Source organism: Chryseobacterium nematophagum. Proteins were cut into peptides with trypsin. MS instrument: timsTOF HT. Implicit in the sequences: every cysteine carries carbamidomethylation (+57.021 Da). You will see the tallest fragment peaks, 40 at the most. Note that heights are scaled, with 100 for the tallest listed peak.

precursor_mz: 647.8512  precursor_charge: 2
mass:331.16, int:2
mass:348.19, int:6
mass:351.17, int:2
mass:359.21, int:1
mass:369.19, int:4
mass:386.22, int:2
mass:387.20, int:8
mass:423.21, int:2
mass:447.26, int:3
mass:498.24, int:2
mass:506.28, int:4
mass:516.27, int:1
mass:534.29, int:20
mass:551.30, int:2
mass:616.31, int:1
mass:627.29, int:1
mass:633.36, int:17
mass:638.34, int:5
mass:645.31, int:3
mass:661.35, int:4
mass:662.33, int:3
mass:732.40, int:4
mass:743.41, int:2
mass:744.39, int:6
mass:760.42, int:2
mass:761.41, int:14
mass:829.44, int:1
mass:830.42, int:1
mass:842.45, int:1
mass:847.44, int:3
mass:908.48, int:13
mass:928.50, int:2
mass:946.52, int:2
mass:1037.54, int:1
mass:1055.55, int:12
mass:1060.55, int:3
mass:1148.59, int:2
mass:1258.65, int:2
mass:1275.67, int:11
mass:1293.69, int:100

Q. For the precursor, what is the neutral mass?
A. Computed: 1293.688 Da. Method: (m/z − 1.00728) × 2.

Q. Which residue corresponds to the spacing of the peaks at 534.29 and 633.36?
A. Between the peaks lies a gap of 99.07, matching valine (V), for which the residue mass is 99.07.

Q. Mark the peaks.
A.
mz,ion
348.19,y3 +NSK
447.26,y4 +V
534.29,y5 +S
633.36,y6 +V
761.41,y7 +Q
908.48,y8 +F
1055.55,y9 +F
387.20,b3 +(pyro)-QKF
662.33,b5 +FQ
1148.59,b10
331.16,y3-NH3
743.41,y7-H2O
744.39,y7-NH3
1037.54,y9-H2O
369.19,b3-H2O
516.27,b4-H2O
645.31,b5-NH3
830.42,b7-H2O
359.21,a3
423.21,int. FFQ
551.30,int. KFFQ

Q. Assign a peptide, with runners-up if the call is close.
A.
1. (pyro)-QKFFQVSVNSK [fairly high, 90%]

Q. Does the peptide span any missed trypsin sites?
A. Missed cleavage count: 1; located after K2.